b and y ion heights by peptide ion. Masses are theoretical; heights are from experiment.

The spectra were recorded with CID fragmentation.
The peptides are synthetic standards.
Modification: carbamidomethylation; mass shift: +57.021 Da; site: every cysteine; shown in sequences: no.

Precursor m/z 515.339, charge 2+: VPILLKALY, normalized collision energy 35
182.081	59	y1
197.128	61	b2
295.165	24	y2
310.213	50	b3
332.741	1	b6++
366.202	6	y3
368.260	4	b7++
417.278	50	y7++
423.297	62	b4
424.802	40	b8++
465.805	999	y8++
494.297	80	y4
536.381	52	b5
607.381	197	y5
664.476	27	b6
720.465	209	y6
735.513	40	b7
833.549	204	y7
848.597	118	b8
930.602	38	y8

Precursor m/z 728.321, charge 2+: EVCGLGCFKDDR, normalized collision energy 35
229.118	9	b2
290.146	696	y2
389.149	32	b3
405.173	126	y3
420.687	8	y6++
446.170	26	b4
449.198	10	y7++
505.740	20	y8++
526.239	13	b9++
533.268	88	y4
534.251	85	y9++
559.254	63	b5
614.266	999	y10++
616.276	33	b6
641.266	21	b11++
663.800	218	y11++
680.336	154	y5
776.307	32	b7
840.367	148	y6
897.388	940	y7
923.375	40	b8
1010.472	110	y8
1051.470	43	b9
1067.494	420	y9
1166.497	984	b10
1227.525	136	y10
1281.524	239	b11
1326.593	30	y11

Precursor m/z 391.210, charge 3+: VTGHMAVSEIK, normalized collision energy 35
147.113	9	y1
195.123	7	y3++
198.106	2	b4++
201.123	69	b2
238.639	4	y4++
258.145	4	b3
260.197	143	y2
263.626	4	b5++
288.174	10	y5++
299.144	22	b6++
323.692	4	y6++
348.679	20	b7++
389.212	1	y7++
389.239	1	y3
395.204	6	b4
456.716	62	b9++
457.742	40	y8++
476.271	51	y4
486.253	682	y9++
513.258	6	b10++
526.244	2	b5
536.776	999	y10++
575.340	41	y5
597.281	21	b6
646.377	26	y6
696.350	12	b7
777.417	18	y7
783.382	3	b8
912.424	3	b9
914.476	1	y8

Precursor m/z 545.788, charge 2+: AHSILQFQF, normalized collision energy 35
166.086	44	y1
205.113	1	b4++
209.103	4	b2
294.145	40	y2
296.135	3	b3
325.685	3	b6++
399.219	89	b7++
409.219	15	b4
441.213	133	y3
463.248	999	b8++
522.303	86	b5
569.272	55	y4
650.362	230	b6
682.356	21	y5
795.440	5	y6
797.430	98	b7
882.472	4	y7
925.489	217	b8

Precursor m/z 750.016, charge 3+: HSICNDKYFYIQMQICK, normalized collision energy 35
225.098	83	b2
306.632	11	b5++
307.143	257	y2
338.182	104	b3
340.167	23	y5++
364.145	5	b6++
404.196	11	y6++
420.228	230	y3
428.193	23	b7++
460.738	26	y7++
498.213	124	b4
509.724	298	b8++
542.270	59	y8++
548.286	328	y4
583.258	273	b9++
612.256	156	b5
615.804	32	y9++
664.790	419	b10++
679.327	714	y5
697.336	116	y10++
721.332	676	b11++
727.283	431	b6
761.383	99	y11++
785.361	364	b12++
807.385	940	y6
818.897	109	y12++
850.882	222	b13++
855.378	275	b7
914.911	400	b14++
920.469	793	y7
955.934	226	y14++
971.453	368	b15++
1012.476	894	y15++
1018.441	75	b8
1055.992	999	y16++
1083.533	686	y8
1165.510	69	b9
1230.601	468	y9
1328.573	52	b10
1393.664	208	y10
1441.657	8	b11
1569.715	2	b12
1700.756	11	b13

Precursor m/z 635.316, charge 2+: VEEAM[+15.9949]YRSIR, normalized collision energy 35
229.118	40	b2
288.203	31	y2
347.703	18	y5++
358.161	43	b3
375.235	89	y3
421.221	9	y6++
429.198	30	b4
448.203	21	b7++
456.740	374	y7++
491.719	18	b8++
521.261	999	y8++
531.336	15	y4
548.261	20	b9++
576.233	19	b5
585.782	91	y9++
694.399	19	y5
739.297	9	b6
841.435	8	y6
895.398	130	b7
912.472	13	y7
982.430	36	b8
1041.515	11	y8
1095.514	200	b9

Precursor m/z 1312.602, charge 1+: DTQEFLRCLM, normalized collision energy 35
423.173	2	y3
474.183	11	b4
579.274	12	y4
621.251	15	b5
692.358	13	y5
734.336	16	b6
839.427	162	y6
890.437	84	b7
968.469	21	y7
1050.467	42	b8
1096.528	24	y8
1163.551	60	b9
1197.575	999	y9

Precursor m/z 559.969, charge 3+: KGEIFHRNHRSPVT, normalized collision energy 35
186.124	4	b2
219.134	1	y2
280.164	1	y5++
288.163	1	b5++
315.166	8	b3
316.187	8	y3
348.693	3	y6++
403.219	10	y4
405.714	5	y7++
428.250	9	b4
434.743	17	b7++
483.765	50	y8++
491.764	20	b8++
552.294	38	y9++
559.320	1	y5
575.319	7	b5
625.829	127	y10++
638.344	23	b10++
681.861	6	b11++
682.371	229	y11++
696.379	25	y6
712.378	7	b6
730.387	4	b12++
746.892	125	y12++
775.403	999	y13++
779.921	101	b13++
810.422	25	y7
868.479	1	b7
966.523	1	y8
982.522	1	b8
1103.582	1	y9
1119.581	1	b9

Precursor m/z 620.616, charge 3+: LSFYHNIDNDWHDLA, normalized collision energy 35
201.123	45	b2
203.139	6	y2
228.116	3	y4++
318.166	4	y3
321.156	1	y5++
348.192	6	b3
378.669	4	y6++
381.682	9	b6++
435.691	27	y7++
438.224	26	b7++
455.225	22	y4
493.204	17	y8++
495.738	72	b8++
511.255	17	b4
549.746	21	y9++
606.768	43	y10++
610.273	42	b10++
641.304	81	y5
648.314	15	b5
675.297	57	y11++
703.312	14	b11++
756.331	116	y6
756.829	116	y12++
762.357	24	b6
771.842	48	b12++
829.355	175	b13++
830.363	999	y13++
870.374	99	y7
873.879	381	y14++
875.441	170	b7
885.897	363	b14++
985.401	63	y8
990.468	20	b8
1098.485	5	y9
1104.511	2	b9
1212.528	5	y10
1219.538	3	b10
1349.587	1	y11
1405.617	1	b11

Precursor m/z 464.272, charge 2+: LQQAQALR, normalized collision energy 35
175.119	58	y1
242.150	378	b2
244.153	1	y4++
288.203	55	y2
343.701	11	y6++
359.240	95	y3
370.208	92	b3
407.730	76	y7++
441.246	52	b4
487.299	92	y4
558.336	222	y5
569.304	39	b5
640.341	27	b6
686.394	999	y6
753.425	62	b7
814.453	4	y7